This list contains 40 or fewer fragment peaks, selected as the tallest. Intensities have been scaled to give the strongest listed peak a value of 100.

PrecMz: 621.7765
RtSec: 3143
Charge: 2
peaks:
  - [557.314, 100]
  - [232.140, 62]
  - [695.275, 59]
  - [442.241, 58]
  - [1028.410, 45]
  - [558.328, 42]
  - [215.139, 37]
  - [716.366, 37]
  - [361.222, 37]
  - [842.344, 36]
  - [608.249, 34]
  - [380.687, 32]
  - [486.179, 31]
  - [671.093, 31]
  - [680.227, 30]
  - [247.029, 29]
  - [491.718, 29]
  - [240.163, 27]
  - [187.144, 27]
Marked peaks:
m/z 187.144: a2
m/z 215.139: b2
m/z 232.140: y2
m/z 608.249: y6
m/z 695.275: y7
m/z 842.344: y8
m/z 1028.410: y10
Peptide call: LTGEFSGGM(ox)N(deam)GR [high]
Modified residues: oxidation on M9 and deamidation on N10
Molecular formula: C50H79N15O20S
Calculated mass: 1241.5347 Da
Precursor mass error: +3.1 ppm
Matched intensity: 38%
Bonds covered: 5 of 11
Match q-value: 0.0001
Species: Chlorobaculum tepidum

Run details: Species of origin: Chlorobaculum tepidum TLS. Sample details: material: whole cell lysate; time: 40 hours post incubation. Proteins were subjected to digestion with trypsin. Fragmentation technique: HCD.